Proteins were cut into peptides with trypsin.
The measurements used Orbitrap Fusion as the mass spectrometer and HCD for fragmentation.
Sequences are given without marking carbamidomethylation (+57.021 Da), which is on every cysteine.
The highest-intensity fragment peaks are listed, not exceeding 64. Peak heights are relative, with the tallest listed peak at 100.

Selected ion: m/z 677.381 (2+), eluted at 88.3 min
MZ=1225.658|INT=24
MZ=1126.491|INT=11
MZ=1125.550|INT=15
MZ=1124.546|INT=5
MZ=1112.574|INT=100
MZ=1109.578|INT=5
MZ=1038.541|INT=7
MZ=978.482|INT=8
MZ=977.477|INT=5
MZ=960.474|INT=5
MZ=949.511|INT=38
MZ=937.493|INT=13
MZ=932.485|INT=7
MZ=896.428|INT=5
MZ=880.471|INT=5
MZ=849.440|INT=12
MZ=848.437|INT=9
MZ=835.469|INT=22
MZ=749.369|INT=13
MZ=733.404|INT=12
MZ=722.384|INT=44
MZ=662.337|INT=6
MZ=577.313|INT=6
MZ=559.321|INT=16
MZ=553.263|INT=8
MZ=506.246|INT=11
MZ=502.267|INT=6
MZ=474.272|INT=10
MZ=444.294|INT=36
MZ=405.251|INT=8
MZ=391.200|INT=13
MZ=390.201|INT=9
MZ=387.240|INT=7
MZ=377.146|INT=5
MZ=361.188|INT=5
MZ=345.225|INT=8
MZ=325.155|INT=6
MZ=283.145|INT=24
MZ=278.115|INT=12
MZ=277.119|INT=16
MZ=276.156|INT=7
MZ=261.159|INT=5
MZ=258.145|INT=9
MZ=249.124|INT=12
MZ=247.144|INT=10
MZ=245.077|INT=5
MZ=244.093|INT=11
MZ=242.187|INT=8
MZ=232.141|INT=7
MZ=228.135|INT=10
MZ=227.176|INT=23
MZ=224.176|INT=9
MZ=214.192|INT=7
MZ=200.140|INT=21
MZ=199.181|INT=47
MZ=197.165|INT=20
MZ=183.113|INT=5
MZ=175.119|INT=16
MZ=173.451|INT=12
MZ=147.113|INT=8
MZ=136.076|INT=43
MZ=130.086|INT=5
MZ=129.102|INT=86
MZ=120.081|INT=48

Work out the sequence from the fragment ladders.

The precursor ion at m/z 677.381 carries charge 2+, so its neutral mass is 1352.747 Da.

y ladder (C-terminus first), start = water + proton (19.018):
y1 175.119: +156.101 = R
y2 232.141: +57.022 = G
y3 345.225: +113.084 = L/I
y4 444.294: +99.069 = V
y5 559.321: +115.027 = D
y6 722.384: +163.063 = Y
y7 835.469: +113.085 = L/I
y8 949.511: +114.042 = N
y9 1112.574: +163.063 = Y
y10 1225.658: +113.084 = L/I
Subtracting the last y ion from MH+: 128.10 = K

b series | from N-terminus | start H+ (1.007):
b2 242.187: +241.180 = a mass that would fit K + L/I
b3 405.251: +163.064 = Y

The matched sequence, KIYNIYDVIGR, has a theoretical mass of 1352.745 Da. Telling L from I takes more than these masses.

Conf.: near certain
Fragment assignments: 175.119 = y1, 232.141 = y2, 345.225 = y3, 444.294 = y4, 559.321 = y5, 722.384 = y6, 835.469 = y7, 949.511 = y8, 1112.574 = y9, 1225.658 = y10, 242.187 = b2, 405.251 = b3, 932.485 = y8-NH3, 224.176 = b2-H2O, 387.240 = b3-H2O, 502.267 = b4-NH3, 214.192 = a2, 200.140 = int NI-CO, 228.135 = int NI, 278.115 = int YN, 391.200 = int IYN, 136.076 = Imm-Y
Likely also present: ILFEVSGVTEEK/2 at m/z 675.86, with 147.113 = y1, 227.176 = b2, 276.156 = y2, 506.246 = y4, 662.337 = y6, 749.369 = y7, 848.437 = y8, 977.477 = y9, 1124.546 = y10